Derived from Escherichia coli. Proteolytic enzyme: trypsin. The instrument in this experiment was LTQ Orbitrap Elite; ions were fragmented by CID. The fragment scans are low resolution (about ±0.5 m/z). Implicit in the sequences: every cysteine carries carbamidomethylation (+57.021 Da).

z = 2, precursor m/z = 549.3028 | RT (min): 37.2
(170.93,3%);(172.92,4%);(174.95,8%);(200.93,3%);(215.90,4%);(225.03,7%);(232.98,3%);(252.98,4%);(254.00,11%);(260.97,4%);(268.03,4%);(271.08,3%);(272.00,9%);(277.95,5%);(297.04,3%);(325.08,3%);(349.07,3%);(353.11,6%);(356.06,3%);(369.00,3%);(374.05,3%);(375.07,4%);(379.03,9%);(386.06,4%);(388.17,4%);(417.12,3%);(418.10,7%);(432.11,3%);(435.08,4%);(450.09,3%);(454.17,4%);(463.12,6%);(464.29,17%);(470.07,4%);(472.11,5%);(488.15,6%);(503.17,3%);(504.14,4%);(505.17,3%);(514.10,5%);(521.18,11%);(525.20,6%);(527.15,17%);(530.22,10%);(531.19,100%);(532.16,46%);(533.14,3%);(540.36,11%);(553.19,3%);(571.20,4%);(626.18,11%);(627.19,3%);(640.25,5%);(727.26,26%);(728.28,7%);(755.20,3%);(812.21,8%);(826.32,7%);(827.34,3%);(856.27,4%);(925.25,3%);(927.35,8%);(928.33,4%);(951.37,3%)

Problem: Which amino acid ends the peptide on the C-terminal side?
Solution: Lysine (K).

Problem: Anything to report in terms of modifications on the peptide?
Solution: No modifications to list.

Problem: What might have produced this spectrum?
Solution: GITVSDHGAIK (confidence 0.99)

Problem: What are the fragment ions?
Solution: 727.26 = y7, 464.29 = y9^2, 521.18 = y10^2, 254.00 = b3-18, 540.36 = precursor-18^2, 272.00 = b3, 927.35 = y9, 728.28 = y7 iso1, 826.32 = y8, 525.20 = y5, 353.11 = b4-18, 640.25 = y6, 388.17 = y4, 928.33 = y9 iso1, 951.37 = b10, 170.93 = b2, 827.34 = y8 iso1